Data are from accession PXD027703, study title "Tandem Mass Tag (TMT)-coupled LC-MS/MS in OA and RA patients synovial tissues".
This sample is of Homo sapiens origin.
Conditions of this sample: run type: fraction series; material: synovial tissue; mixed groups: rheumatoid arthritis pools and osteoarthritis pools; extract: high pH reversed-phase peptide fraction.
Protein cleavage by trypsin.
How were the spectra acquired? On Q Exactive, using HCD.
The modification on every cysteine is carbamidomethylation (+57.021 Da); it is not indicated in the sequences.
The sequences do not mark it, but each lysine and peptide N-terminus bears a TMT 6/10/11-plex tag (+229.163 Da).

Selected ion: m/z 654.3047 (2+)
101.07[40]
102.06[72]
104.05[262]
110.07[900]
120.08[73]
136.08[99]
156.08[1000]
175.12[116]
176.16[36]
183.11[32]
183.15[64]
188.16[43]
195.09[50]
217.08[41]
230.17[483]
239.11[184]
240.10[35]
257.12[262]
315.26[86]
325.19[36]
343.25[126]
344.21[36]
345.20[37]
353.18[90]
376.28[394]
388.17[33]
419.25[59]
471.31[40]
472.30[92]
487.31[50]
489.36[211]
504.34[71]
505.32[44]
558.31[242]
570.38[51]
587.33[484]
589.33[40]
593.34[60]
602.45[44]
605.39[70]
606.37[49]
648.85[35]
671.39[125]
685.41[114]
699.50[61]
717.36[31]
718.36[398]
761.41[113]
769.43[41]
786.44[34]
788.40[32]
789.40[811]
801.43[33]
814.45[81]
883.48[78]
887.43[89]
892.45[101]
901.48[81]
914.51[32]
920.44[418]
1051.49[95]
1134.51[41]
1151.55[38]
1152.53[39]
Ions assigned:
ion	m/z
y1	156.08
imm. H	110.07
b5	789.40
b3	587.33
cleaved tag	230.17
b6	920.44
b4	718.36
imm. M	104.05
y2	257.12
y2-H2O	239.11
b1	343.25
a5	761.41
a6	892.45
b7	1051.49
b2	472.30
a1	315.26
imm. E	102.06
b8	1152.53
y3	388.17
Interpretation: IEDMAMMTH, 55%; else LEDMAMMTH, 40%
Mass alone cannot separate the I and L versions.
Precursor neutral mass: 1306.595 Da